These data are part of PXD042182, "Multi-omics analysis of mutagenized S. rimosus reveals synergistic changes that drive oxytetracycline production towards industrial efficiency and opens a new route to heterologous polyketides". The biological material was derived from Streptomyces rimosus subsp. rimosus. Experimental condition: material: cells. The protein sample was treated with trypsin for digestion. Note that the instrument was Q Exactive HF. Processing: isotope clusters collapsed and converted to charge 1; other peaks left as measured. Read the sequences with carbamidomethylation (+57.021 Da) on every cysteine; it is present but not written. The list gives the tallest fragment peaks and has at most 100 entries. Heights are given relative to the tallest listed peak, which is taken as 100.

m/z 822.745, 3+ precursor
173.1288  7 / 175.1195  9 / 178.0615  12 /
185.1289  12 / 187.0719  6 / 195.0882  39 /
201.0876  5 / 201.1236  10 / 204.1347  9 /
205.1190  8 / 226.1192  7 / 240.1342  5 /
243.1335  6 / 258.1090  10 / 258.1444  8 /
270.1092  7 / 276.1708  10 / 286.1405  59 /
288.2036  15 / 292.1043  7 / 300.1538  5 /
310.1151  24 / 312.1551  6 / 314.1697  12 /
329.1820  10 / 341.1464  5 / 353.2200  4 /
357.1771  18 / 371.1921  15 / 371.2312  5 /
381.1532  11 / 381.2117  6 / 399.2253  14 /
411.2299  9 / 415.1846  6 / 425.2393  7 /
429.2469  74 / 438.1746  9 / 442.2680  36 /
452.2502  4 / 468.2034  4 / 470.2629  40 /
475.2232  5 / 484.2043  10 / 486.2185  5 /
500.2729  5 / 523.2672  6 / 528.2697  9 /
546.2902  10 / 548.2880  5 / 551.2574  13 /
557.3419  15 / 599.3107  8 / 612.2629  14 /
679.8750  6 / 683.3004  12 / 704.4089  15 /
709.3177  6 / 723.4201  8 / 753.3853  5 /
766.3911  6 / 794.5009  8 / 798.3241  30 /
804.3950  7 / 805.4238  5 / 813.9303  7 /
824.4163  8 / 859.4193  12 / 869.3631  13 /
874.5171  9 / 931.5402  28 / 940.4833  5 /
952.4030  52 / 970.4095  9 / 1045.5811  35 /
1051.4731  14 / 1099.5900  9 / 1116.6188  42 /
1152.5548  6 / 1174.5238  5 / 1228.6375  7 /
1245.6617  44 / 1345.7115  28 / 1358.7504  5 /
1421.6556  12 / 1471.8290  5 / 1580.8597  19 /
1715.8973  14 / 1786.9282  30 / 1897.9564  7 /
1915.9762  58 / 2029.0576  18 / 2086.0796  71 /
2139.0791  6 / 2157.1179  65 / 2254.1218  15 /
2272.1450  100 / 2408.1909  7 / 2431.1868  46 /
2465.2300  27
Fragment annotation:
mz,ion
175.1195,y1 +R
288.2036,y2 +L
546.2902,y4 +EE
1345.7115,y11
766.3911,y13++ +AD
1715.8973,y15 +AL
1786.9282,y16 +A
1915.9762,y17 +E
2029.0576,y18 +I
2086.0796,y19 +G
2157.1179,y20 +A
2272.1450,y21 +D
195.0882,b2 +GH
310.1151,b3 +D
381.1532,b4 +A
438.1746,b5 +G
551.2574,b6 +I
813.9303,y14-H2O++
1897.9564,y17-H2O
2254.1218,y21-H2O
292.1043,b3-H2O
523.2672,a6
300.1538,internal GIE
314.1697,internal IEA
357.1771,internal DAGI
371.1921,internal AGIE
Candidate sequences: {"GHDAGIEAALADKVTAERDEELR": "near certain"}
PTMs: none
Chemical formula: C102H168N32O39
Calculated mass: 2465.2146 Da
Share of listed intensity explained: 38%
Backbone bonds with an ion: 12 of 22
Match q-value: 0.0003
Protein: Xaa-Pro aminopeptidase (pepPI, A0ABY3Z1R9)
Residues the ladder does not order: G1-H2, A9-L10, A11-D12, K13-D19